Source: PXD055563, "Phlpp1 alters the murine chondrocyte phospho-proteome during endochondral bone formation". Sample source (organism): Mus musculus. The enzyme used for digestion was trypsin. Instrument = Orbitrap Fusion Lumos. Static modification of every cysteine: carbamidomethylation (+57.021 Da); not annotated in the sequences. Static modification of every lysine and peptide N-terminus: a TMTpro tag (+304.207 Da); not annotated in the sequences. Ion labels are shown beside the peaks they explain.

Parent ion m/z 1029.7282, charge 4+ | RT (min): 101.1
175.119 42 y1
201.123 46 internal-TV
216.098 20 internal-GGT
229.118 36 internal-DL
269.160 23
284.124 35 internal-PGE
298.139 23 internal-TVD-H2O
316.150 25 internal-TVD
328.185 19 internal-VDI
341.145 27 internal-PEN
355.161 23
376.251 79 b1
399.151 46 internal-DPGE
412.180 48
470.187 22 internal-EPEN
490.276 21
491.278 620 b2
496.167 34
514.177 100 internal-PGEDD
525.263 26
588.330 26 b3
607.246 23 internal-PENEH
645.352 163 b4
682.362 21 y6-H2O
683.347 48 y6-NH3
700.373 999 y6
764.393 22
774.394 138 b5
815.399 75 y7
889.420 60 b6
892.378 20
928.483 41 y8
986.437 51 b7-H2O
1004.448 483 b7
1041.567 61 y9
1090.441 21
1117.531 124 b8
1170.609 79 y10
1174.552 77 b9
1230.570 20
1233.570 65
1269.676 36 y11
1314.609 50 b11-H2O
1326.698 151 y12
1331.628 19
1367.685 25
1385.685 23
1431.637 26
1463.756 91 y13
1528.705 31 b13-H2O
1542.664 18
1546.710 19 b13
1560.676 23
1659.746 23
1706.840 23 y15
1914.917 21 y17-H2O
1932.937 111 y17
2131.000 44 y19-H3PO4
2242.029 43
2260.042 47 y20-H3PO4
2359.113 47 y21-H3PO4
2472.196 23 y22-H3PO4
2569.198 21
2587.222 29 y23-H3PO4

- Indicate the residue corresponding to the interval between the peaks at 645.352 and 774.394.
  That is a gap of 129.042, so it matches glutamate (E) (residue mass 129.043).

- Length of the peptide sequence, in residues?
  35 residues long.

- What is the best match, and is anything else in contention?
  ADPGEDDLGGTVDIVES(ph)EPENEHGVELLDPNNSIR - confident